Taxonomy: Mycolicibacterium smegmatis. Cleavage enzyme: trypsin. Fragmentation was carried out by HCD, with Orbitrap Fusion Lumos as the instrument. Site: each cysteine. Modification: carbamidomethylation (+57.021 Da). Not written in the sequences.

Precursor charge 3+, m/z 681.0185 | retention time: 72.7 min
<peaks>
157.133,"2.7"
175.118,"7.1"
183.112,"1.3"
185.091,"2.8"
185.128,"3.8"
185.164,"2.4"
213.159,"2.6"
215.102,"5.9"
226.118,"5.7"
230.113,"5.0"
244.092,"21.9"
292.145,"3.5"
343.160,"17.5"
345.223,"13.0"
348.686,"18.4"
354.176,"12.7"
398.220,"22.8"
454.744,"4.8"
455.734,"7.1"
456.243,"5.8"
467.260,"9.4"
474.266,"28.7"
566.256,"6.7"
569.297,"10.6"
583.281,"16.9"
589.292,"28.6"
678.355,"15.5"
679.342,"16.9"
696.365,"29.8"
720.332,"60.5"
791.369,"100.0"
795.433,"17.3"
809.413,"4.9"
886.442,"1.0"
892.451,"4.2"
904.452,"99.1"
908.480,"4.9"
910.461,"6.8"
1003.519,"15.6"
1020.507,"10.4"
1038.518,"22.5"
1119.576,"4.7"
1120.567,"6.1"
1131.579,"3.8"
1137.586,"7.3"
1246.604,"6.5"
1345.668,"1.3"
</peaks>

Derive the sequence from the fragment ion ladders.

Precursor m/z 681.0185, charge 3+, neutral mass 2040.034 Da.

y series, reading in from the C-terminus, initial value water plus a proton (19.018):
y1 175.118: +156.100 = R
y3 345.223: +170.105 = a mass that would fit A + V, or G + L/I
y4 474.266: +129.043 = E
y5 589.292: +115.026 = D
y6 720.332: +131.040 = M
y7 791.369: +71.037 = A
y8 904.452: +113.083 = L/I
y9 1003.519: +99.067 = V
y10 1131.579: +128.060 = Q
y11 1246.604: +115.025 = D
y12 1345.668: +99.064 = V
The last y ion falls 695.37 short of MH+, which corresponds to a stretch of undetermined residues

Series: b; read from: N-terminus; start: a proton (1.007):
b2 230.113: +229.106 = a mass that would fit Q + T
b ion 583.281: +353.168 = a stretch of undetermined residues
b ion 696.365: +113.084 = L/I
b ion 795.433: +99.068 = V
b ion 910.461: +115.028 = D
b ion 1038.518: +128.057 = Q
b ion 1137.586: +99.068 = V

Partial sequence: <gap 229.106><gap 353.168>LVDQVLAMDE<gap 170.105>R. L = Leu or Ile.

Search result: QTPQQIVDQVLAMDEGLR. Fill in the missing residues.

- QT: calculated 229.106, observed 229.106
- PQQ: calculated 353.170, observed 353.168
- GL: calculated 170.106, observed 170.105
Whole peptide: calculated 2040.031 Da, measured 2040.034.

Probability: 0.99
Fragment matches: 175.12: y(1); 345.22: y(3); 474.27: y(4); 589.29: y(5); 720.33: y(6); 791.37: y(7); 904.45: y(8); 1003.52: y(9); 1131.58: y(10); 1246.60: y(11); 1345.67: y(12); 230.11: b(2); 583.28: b(5); 696.37: b(6); 795.43: b(7); 910.46: b(8); 1038.52: b(9); 1137.59: b(10); 886.44: y(8)-H2O; 566.26: b(5)-NH3; 678.36: b(6)-H2O; 679.34: b(6)-NH3; 892.45: b(8)-H2O; 1020.51: b(9)-H2O; 1119.58: b(10)-H2O; 1120.57: b(10)-NH3; 157.13: internal LA-CO; 185.13: internal LA; 185.16: internal IV-CO; 213.16: internal IV; 215.10: internal VD; 226.12: internal PQ; 244.09: internal DQ; 343.16: internal VDQ; 354.18: internal PQQ; 456.24: internal QIVD; 467.26: internal PQQI